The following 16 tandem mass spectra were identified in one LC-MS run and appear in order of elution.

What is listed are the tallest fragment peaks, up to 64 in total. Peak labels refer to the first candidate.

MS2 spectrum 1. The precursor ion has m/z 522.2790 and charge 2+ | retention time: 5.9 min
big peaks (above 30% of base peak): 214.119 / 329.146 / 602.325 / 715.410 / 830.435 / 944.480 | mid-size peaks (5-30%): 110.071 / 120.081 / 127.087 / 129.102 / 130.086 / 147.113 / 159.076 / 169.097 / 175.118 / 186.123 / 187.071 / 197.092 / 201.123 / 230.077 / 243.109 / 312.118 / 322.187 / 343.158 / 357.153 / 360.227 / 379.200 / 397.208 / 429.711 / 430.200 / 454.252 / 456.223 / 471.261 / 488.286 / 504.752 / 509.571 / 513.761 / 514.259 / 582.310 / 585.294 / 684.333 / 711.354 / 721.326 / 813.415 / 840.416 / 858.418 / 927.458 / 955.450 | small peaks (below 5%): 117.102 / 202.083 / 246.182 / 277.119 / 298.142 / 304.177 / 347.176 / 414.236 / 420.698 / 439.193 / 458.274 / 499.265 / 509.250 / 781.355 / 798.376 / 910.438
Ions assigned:
y1-H2O: 129.102
y1-NH3: 130.086
y1: 147.113
a2: 186.123
b2-NH3: 197.092
ND-CO internal: 202.083
b2: 214.119
ND internal: 230.077
NQ internal: 243.109
y2: 246.182
b3-NH3: 312.118
b3: 329.146
NQN internal: 357.153
y3: 360.227
NQNV internal: 456.223
y4-NH3: 471.261
y4: 488.286
parent-NH3^2+: 513.761
parent-NH3^2+ iso1: 514.259
y5-NH3: 585.294
y5: 602.325
b6: 684.333
y6: 715.410
b7-NH3: 781.355
b7: 798.376
y7-NH3: 813.415
y7: 830.435
y8-NH3: 927.458
y8: 944.480
Top candidate: VNDINQNVK
Assignment confidence: secure
Molecular formula: C43H74N14O16; Monoisotopic mass: 1042.5407 Da; Share of listed intensity explained: 65%; Backbone bonds with an ion: 8 of 8

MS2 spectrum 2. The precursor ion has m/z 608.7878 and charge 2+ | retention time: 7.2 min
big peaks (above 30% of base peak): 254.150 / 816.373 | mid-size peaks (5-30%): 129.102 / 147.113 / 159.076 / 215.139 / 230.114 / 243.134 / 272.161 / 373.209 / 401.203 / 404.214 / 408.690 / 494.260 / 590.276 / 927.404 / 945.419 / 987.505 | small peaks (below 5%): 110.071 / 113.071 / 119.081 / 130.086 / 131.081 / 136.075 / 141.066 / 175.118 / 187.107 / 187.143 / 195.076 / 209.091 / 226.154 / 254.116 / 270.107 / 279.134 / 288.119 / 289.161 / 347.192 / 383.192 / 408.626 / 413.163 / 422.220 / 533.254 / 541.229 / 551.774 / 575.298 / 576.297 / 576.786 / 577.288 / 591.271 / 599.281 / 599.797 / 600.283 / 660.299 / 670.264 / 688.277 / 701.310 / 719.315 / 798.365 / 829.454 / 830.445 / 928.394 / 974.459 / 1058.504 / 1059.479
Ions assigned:
y1-H2O: 129.102
y1-NH3: 130.086
a2: 131.081
b2-H2O: 141.066
y1: 147.113
b2: 159.076
TL-CO internal: 187.143
TL internal: 215.139
LE internal: 243.134
b3-H2O: 254.150
b3: 272.161
y3: 347.192
a4: 373.209
b4-H2O: 383.192
b4: 401.203
y4: 404.214
y8^2+: 408.690
EPEG internal: 413.163
y5: 533.254
PEGEGA internal: 541.229
y6: 590.276
y7-H2O: 701.310
y7: 719.315
y8-H2O: 798.365
y8: 816.373
y9-H2O: 927.404
y9-NH3: 928.394
y9: 945.419
y10: 1058.504
Top candidate: GTLEPEGEGAEK
Assignment confidence: secure
Molecular formula: C50H81N13O22; Monoisotopic mass: 1215.5619 Da; Share of listed intensity explained: 75%; Backbone bonds with an ion: 9 of 11

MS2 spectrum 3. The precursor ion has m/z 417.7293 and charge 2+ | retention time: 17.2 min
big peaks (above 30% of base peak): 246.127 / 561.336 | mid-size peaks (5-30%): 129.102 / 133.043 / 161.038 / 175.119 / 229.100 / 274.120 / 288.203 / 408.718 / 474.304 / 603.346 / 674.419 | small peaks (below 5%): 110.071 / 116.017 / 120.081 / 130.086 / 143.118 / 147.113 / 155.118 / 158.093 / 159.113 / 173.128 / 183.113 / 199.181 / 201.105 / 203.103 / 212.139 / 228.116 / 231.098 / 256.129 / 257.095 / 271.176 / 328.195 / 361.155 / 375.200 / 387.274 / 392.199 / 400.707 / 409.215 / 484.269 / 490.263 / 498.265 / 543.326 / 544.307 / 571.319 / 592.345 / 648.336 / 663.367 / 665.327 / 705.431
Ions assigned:
a1: 133.043
y1-NH3: 158.093
y1: 175.119
a2: 246.127
y2-NH3: 271.176
b2: 274.120
y2: 288.203
b3: 361.155
y3: 387.274
parent-NH3^2+: 409.215
y4: 474.304
y5-H2O: 543.326
y5-NH3: 544.307
y5: 561.336
y6: 674.419
Top candidate: C[+57.0215]ISSVLR
Assignment confidence: secure
Molecular formula: C34H63N11O11S; Monoisotopic mass: 833.4429 Da; Share of listed intensity explained: 72%; Backbone bonds with an ion: 6 of 6

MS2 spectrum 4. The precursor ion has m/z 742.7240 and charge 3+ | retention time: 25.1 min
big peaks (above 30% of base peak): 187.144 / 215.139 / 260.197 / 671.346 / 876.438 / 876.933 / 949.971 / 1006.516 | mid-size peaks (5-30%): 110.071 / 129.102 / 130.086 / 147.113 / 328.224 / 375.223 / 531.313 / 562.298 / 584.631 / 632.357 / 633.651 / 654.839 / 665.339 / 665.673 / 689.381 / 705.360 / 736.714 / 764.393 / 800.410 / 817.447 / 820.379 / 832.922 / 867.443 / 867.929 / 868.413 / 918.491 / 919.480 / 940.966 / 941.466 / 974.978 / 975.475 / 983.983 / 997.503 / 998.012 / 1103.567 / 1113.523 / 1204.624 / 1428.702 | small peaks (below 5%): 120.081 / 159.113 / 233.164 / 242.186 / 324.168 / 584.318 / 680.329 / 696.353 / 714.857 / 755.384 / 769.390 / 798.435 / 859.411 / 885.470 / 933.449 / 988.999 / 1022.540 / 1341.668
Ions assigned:
imm H: 110.071
imm F: 120.081
y1-H2O: 129.102
y1-NH3: 130.086
y1: 147.113
a2: 187.144
b2: 215.139
y2-H2O: 242.186
y2: 260.197
SHV internal: 324.168
b3: 328.224
y3: 375.223
y5: 531.313
b10^2+: 562.298
y6: 632.357
y18^3+: 633.651
b12^2+: 654.839
y13^2+: 671.346
y7: 689.381
b13-H2O^2+: 696.353
b13^2+: 705.360
y14^2+: 714.857
parent-H2O^3+: 736.714
y15-H2O^2+: 755.384
y15^2+: 764.393
b14^2+: 769.390
y8-NH3: 800.410
y8: 817.447
y16^2+: 832.922
b17-H2O^2+: 867.929
b17-NH3^2+: 868.413
y17^2+: 876.438
b17^2+: 876.933
y9: 918.491
y18-H2O^2+: 940.966
y18-NH3^2+: 941.466
y18^2+: 949.971
b19-H2O^2+: 974.978
b19-NH3^2+: 975.475
b19^2+: 983.983
y19-H2O^2+: 997.503
y19-H2O^2+ iso1: 998.012
y19^2+: 1006.516
b9: 1022.540
y11: 1103.567
y12: 1204.624
y13: 1341.668
y14: 1428.702
Top candidate: TILFSHVSHTGQTQGTGVDLK
Assignment confidence: secure
Molecular formula: C97H156N28O32; Monoisotopic mass: 2225.1440 Da; Share of listed intensity explained: 90%; Backbone bonds with an ion: 18 of 20

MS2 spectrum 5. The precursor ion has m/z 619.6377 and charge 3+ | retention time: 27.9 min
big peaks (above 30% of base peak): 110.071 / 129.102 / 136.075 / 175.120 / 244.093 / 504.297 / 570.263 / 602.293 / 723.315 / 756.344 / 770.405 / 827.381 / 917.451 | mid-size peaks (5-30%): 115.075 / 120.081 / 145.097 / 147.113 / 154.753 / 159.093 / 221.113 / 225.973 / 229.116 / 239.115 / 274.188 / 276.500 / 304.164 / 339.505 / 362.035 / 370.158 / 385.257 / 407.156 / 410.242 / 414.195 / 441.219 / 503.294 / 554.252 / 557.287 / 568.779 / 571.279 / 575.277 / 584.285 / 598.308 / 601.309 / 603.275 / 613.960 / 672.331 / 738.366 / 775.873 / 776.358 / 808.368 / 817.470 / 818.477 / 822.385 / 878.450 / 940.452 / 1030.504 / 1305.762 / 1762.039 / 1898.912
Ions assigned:
imm H: 110.071
imm W: 159.093
y1: 175.120
y3^2+: 221.113
y2: 304.164
y5-NH3^2+: 370.158
y6^2+: 414.195
y3: 441.219
y4: 570.263
parent-CH4SO^3+: 598.308
parent-NH3^3+: 613.960
y5: 756.344
b7: 770.405
y13^2+: 808.368
y6: 827.381
b8: 917.451
y7: 940.452
b9: 1030.504
Top candidate: KINLADDM[+15.9949]LAWEHER
Assignment confidence: secure
Molecular formula: C80H125N23O26S; Monoisotopic mass: 1855.8887 Da; Share of listed intensity explained: 40%; Backbone bonds with an ion: 9 of 14

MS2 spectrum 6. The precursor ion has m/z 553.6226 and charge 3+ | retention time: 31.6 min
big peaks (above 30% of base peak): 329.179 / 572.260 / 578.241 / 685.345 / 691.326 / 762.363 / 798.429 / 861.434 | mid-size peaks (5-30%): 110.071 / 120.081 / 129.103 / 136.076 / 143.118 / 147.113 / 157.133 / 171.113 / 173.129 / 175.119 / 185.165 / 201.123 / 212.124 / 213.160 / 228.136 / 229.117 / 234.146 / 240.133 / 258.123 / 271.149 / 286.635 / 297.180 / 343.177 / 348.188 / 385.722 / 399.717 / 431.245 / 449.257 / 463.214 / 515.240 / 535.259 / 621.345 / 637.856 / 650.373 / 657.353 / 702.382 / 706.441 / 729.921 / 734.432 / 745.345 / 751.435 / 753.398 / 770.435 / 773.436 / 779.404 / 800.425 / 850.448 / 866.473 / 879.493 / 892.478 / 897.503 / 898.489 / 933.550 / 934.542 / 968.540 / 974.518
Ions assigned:
y1-H2O: 129.103
GL-CO internal: 143.118
y1: 147.113
GL internal: 171.113
IV-CO internal: 185.165
LD-CO internal: 201.123
IV internal: 213.160
LD internal: 229.117
y2: 234.146
b4^2+: 258.123
b2: 271.149
b5^2+: 286.635
b6^2+: 343.177
y3: 348.188
b7^2+: 399.717
b8^2+: 449.257
y4: 463.214
b4: 515.240
b5: 572.260
y5: 578.241
b6-CH4SO: 621.345
a6: 657.353
b6: 685.345
y6: 691.326
b7-CH4SO: 734.432
y7-NH3: 745.345
y7: 762.363
a7: 770.435
b7: 798.429
y8: 861.434
b8-H2O: 879.493
b8: 897.503
b9: 968.540
y9: 974.518
Top candidate: RNPM[+15.9949]GLIVALDDNSK
Assignment confidence: secure
Molecular formula: C69H119N21O24S; Monoisotopic mass: 1657.8458 Da; Share of listed intensity explained: 75%; Backbone bonds with an ion: 12 of 14

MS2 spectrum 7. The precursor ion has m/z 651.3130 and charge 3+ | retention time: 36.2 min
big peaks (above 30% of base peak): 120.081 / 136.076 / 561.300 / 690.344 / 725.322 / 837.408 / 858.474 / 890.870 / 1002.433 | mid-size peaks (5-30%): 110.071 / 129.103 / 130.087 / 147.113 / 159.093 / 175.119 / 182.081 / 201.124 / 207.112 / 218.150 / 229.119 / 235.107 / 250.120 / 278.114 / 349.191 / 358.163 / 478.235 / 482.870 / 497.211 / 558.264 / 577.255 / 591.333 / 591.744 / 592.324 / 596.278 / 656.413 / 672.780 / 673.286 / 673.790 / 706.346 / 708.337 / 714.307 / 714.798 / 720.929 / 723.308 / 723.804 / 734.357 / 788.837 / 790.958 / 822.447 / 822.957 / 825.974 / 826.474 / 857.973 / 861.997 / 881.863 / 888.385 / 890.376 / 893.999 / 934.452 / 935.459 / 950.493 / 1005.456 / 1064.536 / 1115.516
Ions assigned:
imm H: 110.071
imm F: 120.081
imm Y: 136.076
y1: 175.119
VE-CO internal: 201.124
VE internal: 229.119
b5: 497.211
b10^2+: 558.264
y5: 561.300
b6: 596.278
y6: 690.344
b7: 725.322
y7: 837.408
b8: 888.385
y8: 950.493
b9: 1002.433
y9: 1064.536
b10: 1115.516
Top candidate: SHNSAVEYNIFEGTEVR
Assignment confidence: secure
Molecular formula: C84H126N24O30; Monoisotopic mass: 1950.9072 Da; Share of listed intensity explained: 45%; Backbone bonds with an ion: 9 of 16
Likely interfering peptide: NYQHHNYSHYTFADLDLEMAK (4+, m/z 650.04): y1 147.113, y2 218.150, b2 278.114, y3 349.191, y4 478.235, y6 706.346, y8 934.452

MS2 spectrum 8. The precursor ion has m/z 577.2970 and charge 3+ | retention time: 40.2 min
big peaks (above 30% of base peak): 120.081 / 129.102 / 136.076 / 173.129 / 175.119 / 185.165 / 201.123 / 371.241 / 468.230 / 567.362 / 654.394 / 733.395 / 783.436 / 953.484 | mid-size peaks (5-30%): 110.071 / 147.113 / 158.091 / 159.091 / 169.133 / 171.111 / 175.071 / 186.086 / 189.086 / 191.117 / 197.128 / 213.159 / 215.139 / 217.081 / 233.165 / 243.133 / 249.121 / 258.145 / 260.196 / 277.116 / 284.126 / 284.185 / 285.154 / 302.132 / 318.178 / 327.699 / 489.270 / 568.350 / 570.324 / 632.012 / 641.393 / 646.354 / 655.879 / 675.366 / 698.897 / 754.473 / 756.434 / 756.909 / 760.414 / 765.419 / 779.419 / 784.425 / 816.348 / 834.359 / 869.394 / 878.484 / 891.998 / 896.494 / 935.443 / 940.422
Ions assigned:
y1-NH3: 158.091
a2: 175.071
y1: 175.119
b3-H2O: 284.126
y5^2+: 284.185
b3: 302.132
y6^2+: 327.699
y3: 371.241
y5: 567.362
y6: 654.394
y7-H2O: 765.419
y7: 783.436
b8-H2O: 816.348
b8: 834.359
Top candidate: DSVVM[+15.9949]QSALESPVPVR
Assignment confidence: probable
Molecular formula: C73H124N20O26S; Monoisotopic mass: 1728.8716 Da; Share of listed intensity explained: 29%; Backbone bonds with an ion: 7 of 15

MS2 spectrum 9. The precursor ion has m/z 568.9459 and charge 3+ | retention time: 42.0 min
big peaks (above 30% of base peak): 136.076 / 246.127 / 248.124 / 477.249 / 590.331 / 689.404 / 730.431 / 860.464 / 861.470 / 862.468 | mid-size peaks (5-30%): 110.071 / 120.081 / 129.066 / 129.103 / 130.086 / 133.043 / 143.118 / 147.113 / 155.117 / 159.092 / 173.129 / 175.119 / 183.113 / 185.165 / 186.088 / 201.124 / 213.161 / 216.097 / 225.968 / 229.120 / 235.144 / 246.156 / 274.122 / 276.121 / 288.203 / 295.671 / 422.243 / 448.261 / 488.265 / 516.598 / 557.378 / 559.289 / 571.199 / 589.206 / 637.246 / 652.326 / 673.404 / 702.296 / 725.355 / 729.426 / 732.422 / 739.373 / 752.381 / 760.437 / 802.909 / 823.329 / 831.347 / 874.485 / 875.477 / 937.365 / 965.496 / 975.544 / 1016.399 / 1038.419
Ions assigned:
b2: 129.066
y1-H2O: 129.103
y1-NH3: 130.086
imm C(cam): 133.043
y1: 147.113
y5^2+: 295.671
y4: 477.249
b6-H2O: 571.199
b6: 589.206
y5: 590.331
y6: 689.404
b7: 702.296
b8: 831.347
y8: 874.485
Top candidate: AGEDSELEGQVIGC[+57.0215]LK
Assignment confidence: probable
Molecular formula: C70H117N19O28S; Monoisotopic mass: 1703.8036 Da; Share of listed intensity explained: 21%; Backbone bonds with an ion: 8 of 15

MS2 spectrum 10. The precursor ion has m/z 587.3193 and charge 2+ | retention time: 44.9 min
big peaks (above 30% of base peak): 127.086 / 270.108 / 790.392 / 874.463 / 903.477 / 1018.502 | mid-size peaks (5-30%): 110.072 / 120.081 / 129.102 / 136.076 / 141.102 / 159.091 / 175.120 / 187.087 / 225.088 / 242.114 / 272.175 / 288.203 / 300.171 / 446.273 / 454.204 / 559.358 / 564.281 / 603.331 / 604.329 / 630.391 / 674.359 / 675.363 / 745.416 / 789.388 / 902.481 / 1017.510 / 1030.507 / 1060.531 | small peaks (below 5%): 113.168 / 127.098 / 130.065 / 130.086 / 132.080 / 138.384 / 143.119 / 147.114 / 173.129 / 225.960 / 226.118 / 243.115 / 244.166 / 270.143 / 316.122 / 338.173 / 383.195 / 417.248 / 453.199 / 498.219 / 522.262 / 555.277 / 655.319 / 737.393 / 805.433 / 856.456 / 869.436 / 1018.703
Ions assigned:
imm W: 159.091
y1: 175.120
a2: 272.175
b2: 300.171
y4: 446.273
y9-NH3^2+: 522.262
y5: 559.358
y6: 630.391
y7: 745.416
y8-H2O: 856.456
y8: 874.463
y9: 1060.531
Top candidate: LWEDALTVAR
Assignment confidence: secure
Molecular formula: C53H84N14O16; Monoisotopic mass: 1172.6190 Da; Share of listed intensity explained: 25%; Backbone bonds with an ion: 7 of 9

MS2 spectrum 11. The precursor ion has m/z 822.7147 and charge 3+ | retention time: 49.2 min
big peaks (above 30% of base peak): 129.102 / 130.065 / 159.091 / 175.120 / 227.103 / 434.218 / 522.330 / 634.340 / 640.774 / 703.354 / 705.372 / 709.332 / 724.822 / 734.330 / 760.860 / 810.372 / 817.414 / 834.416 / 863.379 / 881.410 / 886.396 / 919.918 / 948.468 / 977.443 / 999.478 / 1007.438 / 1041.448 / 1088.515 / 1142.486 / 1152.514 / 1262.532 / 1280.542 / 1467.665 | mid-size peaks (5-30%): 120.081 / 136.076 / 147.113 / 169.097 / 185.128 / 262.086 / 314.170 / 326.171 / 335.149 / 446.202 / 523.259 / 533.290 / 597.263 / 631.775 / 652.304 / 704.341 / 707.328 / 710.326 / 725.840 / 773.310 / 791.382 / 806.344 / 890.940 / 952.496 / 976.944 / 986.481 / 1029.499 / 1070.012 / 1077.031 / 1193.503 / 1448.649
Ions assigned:
imm Y: 136.076
y1: 175.120
b2: 262.086
PEV internal: 326.171
PPTII internal: 522.330
y5: 523.259
y6: 652.304
y7: 709.332
y14^2+: 734.330
b7: 773.310
y8: 810.372
y9: 881.410
b8: 886.396
y19-NH3^2+: 986.481
b9: 999.478
y10: 1041.448
y11: 1142.486
y14: 1467.665
Top candidate: C[+57.0215]TSEPPTIIPEVTC[+57.0215]ATGEGGAYR
Assignment confidence: secure
Molecular formula: C103H164N28O38S2; Monoisotopic mass: 2465.1203 Da; Share of listed intensity explained: 34%; Backbone bonds with an ion: 12 of 22

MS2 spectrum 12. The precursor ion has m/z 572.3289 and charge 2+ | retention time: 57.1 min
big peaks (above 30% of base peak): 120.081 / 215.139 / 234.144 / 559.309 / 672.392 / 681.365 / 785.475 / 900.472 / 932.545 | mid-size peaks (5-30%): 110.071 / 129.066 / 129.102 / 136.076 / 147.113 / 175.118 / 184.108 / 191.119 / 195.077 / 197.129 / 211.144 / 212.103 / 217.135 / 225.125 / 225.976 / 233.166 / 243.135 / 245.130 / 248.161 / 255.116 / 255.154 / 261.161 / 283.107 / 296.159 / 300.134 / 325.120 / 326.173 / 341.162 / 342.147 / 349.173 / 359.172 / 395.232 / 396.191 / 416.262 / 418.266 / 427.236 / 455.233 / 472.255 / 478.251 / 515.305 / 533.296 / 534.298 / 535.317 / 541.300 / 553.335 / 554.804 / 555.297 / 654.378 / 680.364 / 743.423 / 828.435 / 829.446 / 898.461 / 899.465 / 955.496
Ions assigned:
imm F: 120.081
y1-H2O: 129.102
y1: 147.113
a2: 184.108
b2-NH3: 195.077
LP internal: 211.144
b2: 212.103
PF-CO internal: 217.135
FL-CO internal: 233.166
y2: 234.144
PF internal: 245.130
FL internal: 261.161
PLD internal: 326.173
b3-H2O: 341.162
b3-NH3: 342.147
y3: 349.173
b3: 359.172
b4-NH3: 455.233
b4: 472.255
y9^2+: 515.305
y5-H2O: 541.300
y5: 559.309
y6-H2O: 654.378
y6: 672.392
y7: 785.475
y8: 932.545
Top candidate: NPFLLPLDSK
Assignment confidence: probable
Molecular formula: C54H86N12O15; Monoisotopic mass: 1142.6336 Da; Share of listed intensity explained: 53%; Backbone bonds with an ion: 8 of 9
Likely interfering peptide: EIAFFDGLTK (2+, m/z 570.80): b2 243.135, y2 248.161, y4 418.266, y5 533.296, y6 680.364, y8 898.461

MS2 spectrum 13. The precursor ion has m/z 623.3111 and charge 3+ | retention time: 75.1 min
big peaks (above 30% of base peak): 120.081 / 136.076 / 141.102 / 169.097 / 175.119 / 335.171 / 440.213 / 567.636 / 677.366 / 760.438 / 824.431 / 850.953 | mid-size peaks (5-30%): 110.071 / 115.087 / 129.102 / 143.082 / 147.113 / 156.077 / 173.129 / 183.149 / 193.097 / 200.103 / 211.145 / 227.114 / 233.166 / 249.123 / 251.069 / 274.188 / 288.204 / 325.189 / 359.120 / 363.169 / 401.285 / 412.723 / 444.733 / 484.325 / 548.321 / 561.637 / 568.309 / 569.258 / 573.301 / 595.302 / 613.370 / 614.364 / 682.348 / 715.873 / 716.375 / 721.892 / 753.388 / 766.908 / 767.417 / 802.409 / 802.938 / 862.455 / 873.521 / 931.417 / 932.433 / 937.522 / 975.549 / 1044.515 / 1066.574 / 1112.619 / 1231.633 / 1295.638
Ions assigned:
a2: 115.087
imm F: 120.081
imm Y: 136.076
b2: 143.082
y1: 175.119
PL-CO internal: 183.149
b3: 200.103
PL internal: 211.145
y2: 288.204
PLN internal: 325.189
a4: 335.171
NDE internal: 359.120
b4: 363.169
y3: 401.285
y6^2+: 412.723
PLND internal: 440.213
y4-CH4SO: 484.325
y4: 548.321
PLNDE internal: 569.258
b6: 573.301
y5-CH4SO: 613.370
y5: 677.366
y12^2+: 753.388
y6-CH4SO: 760.438
y6: 824.431
y7-CH4SO: 873.521
b9: 931.417
y7: 937.522
b10: 1044.515
y8: 1066.574
y10-CH4SO: 1231.633
y10: 1295.638
Top candidate: AAGYPLNDELFEM[+15.9949]IIR
Assignment confidence: secure
Molecular formula: C84H130N20O26S; Monoisotopic mass: 1866.9186 Da; Share of listed intensity explained: 64%; Backbone bonds with an ion: 12 of 15

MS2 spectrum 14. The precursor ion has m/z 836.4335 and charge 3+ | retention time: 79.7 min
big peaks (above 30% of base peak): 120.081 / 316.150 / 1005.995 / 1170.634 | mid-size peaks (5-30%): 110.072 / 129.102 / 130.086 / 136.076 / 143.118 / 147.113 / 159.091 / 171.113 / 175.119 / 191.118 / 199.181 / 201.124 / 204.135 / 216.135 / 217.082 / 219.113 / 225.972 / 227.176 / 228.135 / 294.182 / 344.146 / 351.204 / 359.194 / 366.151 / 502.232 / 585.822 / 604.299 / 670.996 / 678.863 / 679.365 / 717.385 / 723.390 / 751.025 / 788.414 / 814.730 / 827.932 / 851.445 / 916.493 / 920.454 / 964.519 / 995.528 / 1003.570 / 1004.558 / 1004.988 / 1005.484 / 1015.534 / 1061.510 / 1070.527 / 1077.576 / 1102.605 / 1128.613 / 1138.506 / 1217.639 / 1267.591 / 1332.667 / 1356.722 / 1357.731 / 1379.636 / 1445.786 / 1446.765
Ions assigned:
y1-H2O: 129.102
y1-NH3: 130.086
imm Y: 136.076
y1: 147.113
a2: 217.082
y3: 359.194
y6: 604.299
y7: 717.385
y8: 788.414
y10: 1015.534
y11: 1128.613
b10: 1138.506
b12: 1379.636
Top candidate: DESKPPYSYAQLIVQAISSAPDK
Assignment confidence: probable
Molecular formula: C112H175N27O38; Monoisotopic mass: 2506.2591 Da; Share of listed intensity explained: 21%; Backbone bonds with an ion: 8 of 22

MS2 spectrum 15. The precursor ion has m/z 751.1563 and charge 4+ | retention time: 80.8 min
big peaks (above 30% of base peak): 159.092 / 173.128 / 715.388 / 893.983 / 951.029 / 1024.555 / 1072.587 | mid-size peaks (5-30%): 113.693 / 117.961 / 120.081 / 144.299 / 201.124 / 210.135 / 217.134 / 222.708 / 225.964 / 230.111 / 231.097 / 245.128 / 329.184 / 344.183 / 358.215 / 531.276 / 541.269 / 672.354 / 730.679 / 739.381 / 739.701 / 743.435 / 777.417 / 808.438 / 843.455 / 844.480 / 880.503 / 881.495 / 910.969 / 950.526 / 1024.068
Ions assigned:
imm F: 120.081
imm W: 159.092
a2: 173.128
b2: 201.124
PF-CO internal: 217.134
TE internal: 231.097
PF internal: 245.128
b3: 329.184
TEL internal: 344.183
PFL internal: 358.215
b5-H2O: 541.269
b6: 672.354
y18^3+: 715.388
y6: 743.435
y19^3+: 777.417
y14^2+: 843.455
y7: 880.503
y15^2+: 893.983
y16^2+: 950.526
y16^2+ iso1: 951.029
y17^2+: 1024.068
y18^2+: 1072.587
Top candidate: SLQTELWPFLTAEQNHLLHLVVQER
Assignment confidence: probable
Molecular formula: C137H213N37O39; Monoisotopic mass: 3000.5821 Da; Share of listed intensity explained: 78%; Backbone bonds with an ion: 10 of 24

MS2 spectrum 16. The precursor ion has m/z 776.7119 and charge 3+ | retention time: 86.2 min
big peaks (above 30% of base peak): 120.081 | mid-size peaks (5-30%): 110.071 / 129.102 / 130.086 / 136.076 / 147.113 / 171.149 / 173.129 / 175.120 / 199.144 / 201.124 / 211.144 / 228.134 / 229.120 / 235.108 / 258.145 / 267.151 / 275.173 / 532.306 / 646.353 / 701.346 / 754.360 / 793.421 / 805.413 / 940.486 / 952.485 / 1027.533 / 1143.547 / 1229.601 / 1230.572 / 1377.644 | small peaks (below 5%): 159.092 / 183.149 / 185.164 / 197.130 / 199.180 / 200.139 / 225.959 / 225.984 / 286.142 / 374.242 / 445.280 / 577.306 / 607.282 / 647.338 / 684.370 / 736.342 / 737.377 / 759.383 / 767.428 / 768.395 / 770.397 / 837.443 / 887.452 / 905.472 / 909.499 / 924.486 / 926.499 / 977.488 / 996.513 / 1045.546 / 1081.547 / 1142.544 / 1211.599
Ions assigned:
imm F: 120.081
y1-H2O: 129.102
y1-NH3: 130.086
y1: 147.113
a2: 171.149
SL-CO internal: 173.129
b2: 199.144
VQ-CO internal: 200.139
SL internal: 201.124
VQ internal: 228.134
LD internal: 229.120
FS internal: 235.108
y2-NH3: 258.145
y2: 275.173
y3: 374.242
y4: 445.280
y5: 532.306
b6: 577.306
y6: 646.353
y7: 793.421
b8: 805.413
a9: 924.486
y8: 940.486
b9: 952.485
y9: 1027.533
b10-H2O: 1081.547
y10: 1142.544
y10 iso1: 1143.547
y11-H2O: 1211.599
y11: 1229.601
Top candidate: VVFSGSLDFFSDSFFNSAVQK
Assignment confidence: secure
Molecular formula: C109H154N24O33; Monoisotopic mass: 2327.1110 Da; Share of listed intensity explained: 68%; Backbone bonds with an ion: 15 of 20

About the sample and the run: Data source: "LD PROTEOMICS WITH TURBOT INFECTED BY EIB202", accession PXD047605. Organism of origin: Scophthalmus maximus. Conditions of this sample: material: liver lipid droplets; time: 48 hours post-injection; treatment: PBS injection (control). enzyme=trypsin. These are HCD spectra acquired on Q Exactive HF.